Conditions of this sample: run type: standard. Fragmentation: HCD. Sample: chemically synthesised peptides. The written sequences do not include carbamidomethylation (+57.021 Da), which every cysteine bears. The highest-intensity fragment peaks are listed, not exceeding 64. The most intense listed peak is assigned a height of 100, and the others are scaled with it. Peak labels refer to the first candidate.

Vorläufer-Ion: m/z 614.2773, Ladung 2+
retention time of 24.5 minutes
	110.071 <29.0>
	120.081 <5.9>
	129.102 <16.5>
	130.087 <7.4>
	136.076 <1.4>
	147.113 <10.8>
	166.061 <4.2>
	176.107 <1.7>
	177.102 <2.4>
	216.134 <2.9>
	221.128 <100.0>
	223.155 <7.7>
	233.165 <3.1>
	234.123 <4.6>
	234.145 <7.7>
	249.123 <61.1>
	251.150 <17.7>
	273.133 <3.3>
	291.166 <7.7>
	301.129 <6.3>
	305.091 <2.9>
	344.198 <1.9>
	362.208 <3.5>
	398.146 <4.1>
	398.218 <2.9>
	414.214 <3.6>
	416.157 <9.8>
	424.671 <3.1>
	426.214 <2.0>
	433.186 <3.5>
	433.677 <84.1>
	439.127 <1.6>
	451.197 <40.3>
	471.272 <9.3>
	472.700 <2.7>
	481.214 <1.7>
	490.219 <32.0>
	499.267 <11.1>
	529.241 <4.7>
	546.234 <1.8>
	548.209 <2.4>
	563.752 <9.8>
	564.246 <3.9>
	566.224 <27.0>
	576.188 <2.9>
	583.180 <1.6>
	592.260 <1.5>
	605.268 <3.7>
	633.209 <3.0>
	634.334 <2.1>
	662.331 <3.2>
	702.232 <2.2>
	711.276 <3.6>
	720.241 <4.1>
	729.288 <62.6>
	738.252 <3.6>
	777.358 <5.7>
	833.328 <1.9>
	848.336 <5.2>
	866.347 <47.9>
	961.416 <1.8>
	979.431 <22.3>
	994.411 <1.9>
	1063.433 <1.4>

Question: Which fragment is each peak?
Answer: a2 221.128, y7(2+) 433.677, y6 729.288, b2 249.123, y7 866.347, y4 451.197, y8(2+) 490.219, imm. H 110.071, y5 566.224, y8 979.431, internal-LH 251.150, y1-H2O 129.102, b4 499.267, y1 147.113, internal-HYD 416.157, y9(2+) 563.752, a4 471.272, y2 234.145, internal-LH-CO 223.155, y3 291.166, y1-NH3 130.087, internal-HY 301.129, imm. F 120.081, b6 777.358, y7-H2O 848.336, internal-LHYD 529.241, precursor-H2O(2+) 605.268, internal-LHY 414.214, y6-H2O 711.276, y4-H2O 433.186, b3 362.208, internal-HY-CO 273.133, b5 662.331, y7-H2O(2+) 424.671, y2-H2O 216.134, internal-FLH 398.218, internal-CGS 305.091, internal-HYDC 576.188, y5-H2O 548.209, a5 634.334, b8 994.411, b3-H2O 344.198, y8-H2O 961.416, y8-H2O(2+) 481.214, internal-YDC 439.127, imm. Y 136.076, b9-H2O 1063.433

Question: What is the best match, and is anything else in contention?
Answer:
1) TFLHYDCGSK (confident)

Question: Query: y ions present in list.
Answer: y1, y2, y3, y4, y5, y6, y7, y8 and y9.

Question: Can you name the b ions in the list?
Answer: b2, b3, b4, b5, b6 and b8.